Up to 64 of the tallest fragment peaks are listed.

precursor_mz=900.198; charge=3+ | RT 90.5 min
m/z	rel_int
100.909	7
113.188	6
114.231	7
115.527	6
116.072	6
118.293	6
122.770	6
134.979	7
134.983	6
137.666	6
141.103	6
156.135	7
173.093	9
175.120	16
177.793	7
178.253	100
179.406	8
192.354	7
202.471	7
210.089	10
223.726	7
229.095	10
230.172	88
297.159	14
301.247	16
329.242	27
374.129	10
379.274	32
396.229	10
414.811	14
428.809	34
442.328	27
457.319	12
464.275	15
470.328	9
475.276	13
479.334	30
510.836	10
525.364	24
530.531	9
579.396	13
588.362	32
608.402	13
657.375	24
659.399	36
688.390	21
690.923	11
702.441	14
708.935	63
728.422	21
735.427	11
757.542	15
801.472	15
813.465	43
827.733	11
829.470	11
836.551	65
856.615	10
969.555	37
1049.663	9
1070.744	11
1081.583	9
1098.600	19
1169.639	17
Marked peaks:
y1: 175.120
y6: 657.375
y8: 813.465
y10: 969.555
y11: 1098.600
y12: 1169.639
b3: 757.542
b3^2+: 379.274
b4: 856.615
b4^2+: 428.809
b5^2+: 479.334
b6: 1070.744
b7^2+: 579.396
b10^2+: 708.935
y11-NH3: 1081.583
b5-H2O^2+: 470.328
int. PAQ: 297.159
int. PAQV: 396.229
intact tag: 230.172
Hits:
1. [+229.1629]-K[+229.1629]GIVTISSGDIAEGVGVSPAQVR (0.99)
Modifications: a TMT 6/10/11-plex tag on the N-terminus and a TMT 6/10/11-plex tag on K1 | Explained intensity: 42% | Protein match: Redox-sensing transcriptional repressor Rex (rex, B8FVF9) | Residues: 27-49 | Protein's organism: Desulfitobacterium hafniense | Residues the ladder does not order: K1-I3, S8-D10, G14-V15, G16-V17, S18-V22

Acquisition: Source species: Desulfitobacterium hafniense DCB-2. Recorded for this sample: strain: DCB-2; material: cells; extract: OFF-Gel peptide fraction; fraction: 07. The sample was digested using trypsin. Instrument: Orbitrap Fusion Lumos (fragmentation by HCD).